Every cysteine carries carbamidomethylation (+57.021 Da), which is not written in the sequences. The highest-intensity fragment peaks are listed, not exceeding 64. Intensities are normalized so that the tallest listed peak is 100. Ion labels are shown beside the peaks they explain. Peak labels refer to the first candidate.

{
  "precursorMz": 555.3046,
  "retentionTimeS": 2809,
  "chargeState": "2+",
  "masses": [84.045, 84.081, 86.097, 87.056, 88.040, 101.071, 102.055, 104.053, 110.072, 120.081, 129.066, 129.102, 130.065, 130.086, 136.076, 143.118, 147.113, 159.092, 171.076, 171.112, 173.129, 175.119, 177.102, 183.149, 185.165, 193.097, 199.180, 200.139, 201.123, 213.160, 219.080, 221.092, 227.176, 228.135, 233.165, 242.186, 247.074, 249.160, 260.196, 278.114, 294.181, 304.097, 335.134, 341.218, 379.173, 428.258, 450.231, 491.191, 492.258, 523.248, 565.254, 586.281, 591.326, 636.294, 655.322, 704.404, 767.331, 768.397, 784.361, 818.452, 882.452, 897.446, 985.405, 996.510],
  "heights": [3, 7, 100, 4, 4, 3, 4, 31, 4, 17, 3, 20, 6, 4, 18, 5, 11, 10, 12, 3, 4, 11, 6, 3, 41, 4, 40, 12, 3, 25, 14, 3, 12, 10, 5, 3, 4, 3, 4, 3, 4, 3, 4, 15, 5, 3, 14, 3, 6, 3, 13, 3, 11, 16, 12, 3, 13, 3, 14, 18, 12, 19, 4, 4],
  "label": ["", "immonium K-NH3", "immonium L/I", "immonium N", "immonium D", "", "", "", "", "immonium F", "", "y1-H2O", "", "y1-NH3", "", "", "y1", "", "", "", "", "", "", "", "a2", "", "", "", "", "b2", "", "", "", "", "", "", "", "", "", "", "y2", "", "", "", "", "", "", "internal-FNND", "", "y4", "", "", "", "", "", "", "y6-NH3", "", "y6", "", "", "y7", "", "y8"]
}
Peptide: IVIFNNDFK (near certain)
Molecular formula: C53H80N12O14 | Calculated mass: 1108.5917 Da | Error: +2.7 ppm | Intensity explained: 43% | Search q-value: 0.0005 | Protein: Carboxypeptidase Q (PSYICH_LOCUS13854, A0A9P0DAK0) | Position in protein: 164-172

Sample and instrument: Source species: Psylliodes chrysocephalus. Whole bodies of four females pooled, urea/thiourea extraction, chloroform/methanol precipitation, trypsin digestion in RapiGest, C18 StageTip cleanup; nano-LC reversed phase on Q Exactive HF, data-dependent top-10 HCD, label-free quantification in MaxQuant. Conditions of this sample: material: whole body, adult females (pool of 4). The proteins underwent trypsin digestion. Peptides were fragmented with HCD.